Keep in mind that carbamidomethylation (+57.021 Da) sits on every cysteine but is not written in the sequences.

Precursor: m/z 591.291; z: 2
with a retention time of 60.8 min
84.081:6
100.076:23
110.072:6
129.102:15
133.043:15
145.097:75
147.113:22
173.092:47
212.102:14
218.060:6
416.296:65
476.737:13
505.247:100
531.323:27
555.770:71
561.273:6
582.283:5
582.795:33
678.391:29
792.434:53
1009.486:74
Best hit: ATGCNFDLRK (prob. 99%)
Intensity explained: 90%; Bond coverage: 8 of 9; Taxon: Pseudomonas putida; Order not shown by the fragments: L8-R9
Fragment assignments: 84.081 = K-NH3 immonium | 129.102 = y1-H2O | 133.043 = C(cam) immonium | 145.097 = a2 | 147.113 = y1 | 173.092 = b2 | 212.102 = b3-H2O | 218.060 = internal GC | 416.296 = y3 | 476.737 = y7++ | 505.247 = y8++ | 531.323 = y4 | 555.770 = y9++ | 582.283 = precursor-H2O++ | 678.391 = y5 | 792.434 = y6 | 1009.486 = y8

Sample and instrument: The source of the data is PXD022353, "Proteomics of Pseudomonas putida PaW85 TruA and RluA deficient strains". Organism: Pseudomonas putida KT2440. The sample: strain: PaW85 (KT2440 isogenic); material: whole cells; genotype: rluA deletion; medium: M9 glucose + casamino acids; time: mid-log phase. Proteins were subjected to digestion with trypsin. Acquisition was done on LTQ Orbitrap XL.